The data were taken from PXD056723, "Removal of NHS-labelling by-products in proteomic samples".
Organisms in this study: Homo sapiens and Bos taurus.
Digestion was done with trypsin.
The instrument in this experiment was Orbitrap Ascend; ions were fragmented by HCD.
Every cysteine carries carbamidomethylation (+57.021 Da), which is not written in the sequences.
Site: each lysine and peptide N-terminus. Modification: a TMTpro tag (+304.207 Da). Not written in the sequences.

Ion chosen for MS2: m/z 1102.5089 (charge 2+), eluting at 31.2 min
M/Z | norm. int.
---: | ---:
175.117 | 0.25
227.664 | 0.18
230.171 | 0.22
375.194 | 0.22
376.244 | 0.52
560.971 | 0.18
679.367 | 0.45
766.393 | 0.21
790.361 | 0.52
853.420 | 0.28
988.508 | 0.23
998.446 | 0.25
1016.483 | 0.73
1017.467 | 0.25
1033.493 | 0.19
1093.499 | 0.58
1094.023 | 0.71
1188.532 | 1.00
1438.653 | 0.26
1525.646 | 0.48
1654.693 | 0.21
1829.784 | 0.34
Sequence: ASSESSYPTAESQAEAER, confident
PTMs: only the fixed ones | Formula: C84[13C]7H143N23[15N]2O38 | Mass error: -7.7 ppm | Backbone bonds with an ion: 9 of 17 | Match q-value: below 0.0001 | Protein: mRNA export factor GLE1 (GLE1, Q53GS7) | Precursor neutral mass: 2203.003 Da | Order taken from the database: P8-E11, S12-E15, A16-E17
Annotated peaks: 175.117 [y1], 375.194 [y3], 376.244 [b1], 679.367 [b4], 766.393 [b5], 790.361 [y7], 853.420 [b6], 998.446 [b7-H2O], 1016.483 [b7], 1093.499 [precursor-H2O 2+], 1094.023 [precursor-NH3 2+], 1188.532 [y11], 1438.653 [y13], 1525.646 [y14], 1654.693 [y15], 1829.784 [b15]